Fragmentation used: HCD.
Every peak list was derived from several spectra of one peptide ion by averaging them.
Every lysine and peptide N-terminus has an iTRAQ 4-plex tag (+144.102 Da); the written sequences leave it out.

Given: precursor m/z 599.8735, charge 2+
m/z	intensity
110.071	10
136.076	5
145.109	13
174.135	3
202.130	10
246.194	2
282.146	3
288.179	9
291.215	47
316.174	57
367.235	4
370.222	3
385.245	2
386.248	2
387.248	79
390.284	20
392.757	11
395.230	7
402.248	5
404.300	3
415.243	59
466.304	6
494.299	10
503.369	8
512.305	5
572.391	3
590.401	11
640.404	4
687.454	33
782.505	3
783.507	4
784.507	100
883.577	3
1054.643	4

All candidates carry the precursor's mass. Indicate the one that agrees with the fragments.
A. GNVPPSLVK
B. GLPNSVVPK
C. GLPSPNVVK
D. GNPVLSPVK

Answer: A (GNVPPSLVK). Compare the matched b and y ions: 11 for A, 2 for B, 3 for C and 7 for D.

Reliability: 0.99
Fragment matches: 145.109 is tag ion, 174.135 is a1, 202.130 is b1, 282.146 is internal PPS, 288.179 is a2, 291.215 is y1, 316.174 is b2, 387.248 is a3, 390.284 is y2, 392.757 is y6 2+, 395.230 is internal PPSL, 415.243 is b3, 494.299 is internal PPSLV, 503.369 is y3, 572.391 is y4-H2O, 590.401 is y4, 687.454 is y5, 784.507 is y6, 883.577 is y7